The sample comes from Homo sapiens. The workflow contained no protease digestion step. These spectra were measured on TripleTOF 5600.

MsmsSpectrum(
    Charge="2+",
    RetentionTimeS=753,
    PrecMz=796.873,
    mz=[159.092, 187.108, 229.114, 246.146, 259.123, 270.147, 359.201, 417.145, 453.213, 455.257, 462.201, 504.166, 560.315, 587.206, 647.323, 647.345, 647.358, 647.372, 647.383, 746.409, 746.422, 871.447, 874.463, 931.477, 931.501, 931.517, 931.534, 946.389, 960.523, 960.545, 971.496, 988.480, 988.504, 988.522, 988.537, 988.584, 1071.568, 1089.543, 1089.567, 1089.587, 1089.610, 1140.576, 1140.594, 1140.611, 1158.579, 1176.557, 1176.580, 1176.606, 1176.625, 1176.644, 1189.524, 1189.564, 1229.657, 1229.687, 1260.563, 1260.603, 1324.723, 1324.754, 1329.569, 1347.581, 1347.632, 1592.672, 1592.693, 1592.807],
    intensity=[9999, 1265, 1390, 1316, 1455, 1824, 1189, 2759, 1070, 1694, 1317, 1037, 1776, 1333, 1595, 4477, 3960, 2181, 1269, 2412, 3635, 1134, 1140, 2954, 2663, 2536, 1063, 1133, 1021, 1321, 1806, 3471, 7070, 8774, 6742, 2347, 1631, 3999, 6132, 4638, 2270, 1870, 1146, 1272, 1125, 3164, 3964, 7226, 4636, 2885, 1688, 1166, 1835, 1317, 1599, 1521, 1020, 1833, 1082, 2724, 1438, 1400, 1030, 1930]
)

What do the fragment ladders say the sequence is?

The precursor's neutral mass is 1591.731 Da, given m/z 796.873 and charge 2+.

y ions in order from the C-terminus, measured from water plus a proton (19.018):
y2 246.146: +227.128 = tentatively A + R, or L/I + N, or Q + V, order unknown
y(n) 560.315: +314.169 = tentatively K + W, order unknown
y(n) 647.345: +87.030 = S
y(n) 746.422: +99.077 = V
y(n) 874.463: +128.041 = Q
y(n) 931.501: +57.038 = G
y(n) 988.522: +57.021 = G
y(n) 1089.567: +101.045 = T
y(n) 1176.606: +87.039 = S
Subtracting the last y ion from MH+: 416.13 = a gap, left open

b series from the N-terminal end, starting value H+ (1.007):
b(n) 417.145: +416.138 = a gap, left open
b(n) 504.166: +87.021 = S
b(n) 946.389: +442.223 = a gap, left open
b(n) 1189.524: +243.135 = tentatively D + K, or R + S, order unknown
b(n) 1260.563: +71.039 = A
b(n) 1347.581: +87.018 = S
MH+ minus water minus the last b ion: 227.15 = tentatively A + R, or K + V, order unknown

Given the precursor mass, the b ion at 1189.524 and the y ion at 560.315 break bonds that are 156.09 apart: R

Combined: <gap 416.138>STGGQVSRAS<gap 227.128>. These steps give only the mass of each gap.

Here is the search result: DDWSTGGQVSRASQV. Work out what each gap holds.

416.138: DDW, 416.133 by calculation
227.128: QV, 227.127 by calculation
The peptide's calculated mass is 1591.723 Da.

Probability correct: 0.99
Assigned peaks:
mz,ion
246.146,y2
560.315,y5
647.345,y6
746.422,y7
874.463,y8
931.501,y9
988.522,y10
1089.567,y11
1176.606,y12
417.145,b3
504.166,b4
946.389,b9
1189.524,b11
1260.563,b12
1347.581,b13
229.114,y2-NH3
971.496,y10-NH3
1071.568,y11-H2O
1158.579,y12-H2O
587.206,b5-H2O
1329.569,b13-H2O
187.108,internal VS
159.092,immonium W